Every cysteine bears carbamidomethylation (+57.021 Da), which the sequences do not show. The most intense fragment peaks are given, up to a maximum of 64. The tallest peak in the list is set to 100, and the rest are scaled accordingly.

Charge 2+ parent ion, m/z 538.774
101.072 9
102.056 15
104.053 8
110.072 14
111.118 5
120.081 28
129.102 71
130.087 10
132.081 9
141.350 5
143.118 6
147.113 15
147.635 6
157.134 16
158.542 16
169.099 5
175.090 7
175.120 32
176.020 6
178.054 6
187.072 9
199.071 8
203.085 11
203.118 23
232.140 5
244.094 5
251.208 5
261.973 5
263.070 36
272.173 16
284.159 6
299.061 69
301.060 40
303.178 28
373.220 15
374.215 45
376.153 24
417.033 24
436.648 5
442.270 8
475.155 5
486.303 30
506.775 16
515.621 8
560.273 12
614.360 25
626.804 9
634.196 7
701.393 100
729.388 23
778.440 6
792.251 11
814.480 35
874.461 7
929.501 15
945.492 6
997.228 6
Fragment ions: 175.12 = y1, 272.17 = y2, 373.22 = y3, 486.30 = y4, 614.36 = y5, 701.39 = y6, 814.48 = y7, 929.50 = y8, 263.07 = b2, 376.15 = b3, 199.07 = b2-CH4SO, 506.78 = p-CH4SO^2, 101.07 = imm. Q, 104.05 = imm. M
Candidate: M(+15.99)DLSQLTPR - confident
Modifications: oxidation on M1 | Monoisotopic mass: 1075.5332 Da | Bond coverage: 8 of 8 | Organism: Escherichia coli | Stretches of unproven order: none

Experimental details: Organism: Escherichia coli. Experimental condition: strain: chi1488 (minicell-producing); material: minicells (cell poles); extract: anti-GFP pull-down of MS2-GFP-bound RNA, on-bead tryptic digest. Enzyme used for proteolysis: trypsin. MS used: Q Exactive Plus. Fragment peaks have been charge-reduced to 1+ wherever their charge could be determined.